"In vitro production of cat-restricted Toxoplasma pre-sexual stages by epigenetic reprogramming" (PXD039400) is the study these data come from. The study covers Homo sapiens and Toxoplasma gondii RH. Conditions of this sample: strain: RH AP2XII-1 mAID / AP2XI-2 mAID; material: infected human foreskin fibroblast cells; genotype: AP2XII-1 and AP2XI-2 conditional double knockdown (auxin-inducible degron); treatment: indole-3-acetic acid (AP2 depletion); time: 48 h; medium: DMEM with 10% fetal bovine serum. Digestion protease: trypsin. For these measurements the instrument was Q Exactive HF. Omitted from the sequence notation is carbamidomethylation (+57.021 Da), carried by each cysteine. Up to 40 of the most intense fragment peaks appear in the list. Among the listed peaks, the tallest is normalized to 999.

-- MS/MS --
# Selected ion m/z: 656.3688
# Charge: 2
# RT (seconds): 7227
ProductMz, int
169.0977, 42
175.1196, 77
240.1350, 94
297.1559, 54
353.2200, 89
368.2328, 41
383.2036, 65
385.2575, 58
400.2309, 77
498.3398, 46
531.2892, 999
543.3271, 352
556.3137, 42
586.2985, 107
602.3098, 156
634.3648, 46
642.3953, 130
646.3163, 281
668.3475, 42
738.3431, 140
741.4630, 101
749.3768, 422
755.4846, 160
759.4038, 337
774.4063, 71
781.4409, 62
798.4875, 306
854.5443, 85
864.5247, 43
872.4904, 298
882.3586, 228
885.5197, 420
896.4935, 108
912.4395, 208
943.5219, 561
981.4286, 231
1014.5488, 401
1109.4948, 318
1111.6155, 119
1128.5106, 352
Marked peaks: 169.10 [int. PA]; 175.12 [y1]; 240.14 [int. PAA]; 353.22 [int. PAAL]; 531.29 [y5]; 556.31 [y11^2+]; 646.32 [y6]; 759.40 [y7]; 781.44 [b8]; 872.49 [y8]; 943.52 [y9]; 1014.55 [y10]; 1111.62 [y11]
Sequence: LSPAALIDPSATR
Probability correct: 0.99
Modifications: none | Theoretical neutral mass: 1310.7194 Da | Precursor error: +2.8 ppm | Share of listed intensity explained: 44% | Cleavages seen: 8 of 12 | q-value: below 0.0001 | Protein: Putative transmembrane protein (BN1205_034720, V4Z5W6) | Residues: 435-447 | Taxon: Toxoplasma gondii | Measured neutral mass: 1310.723 Da
Probable second peptide in the scan: TGEEQHAEVQVLVPSALR (3+, m/z 655.02): 543.33 [y5]; 642.40 [y6]; 755.48 [y7]; 854.54 [y8]; 882.36 [b8]; 981.43 [b9]; 1109.49 [b10]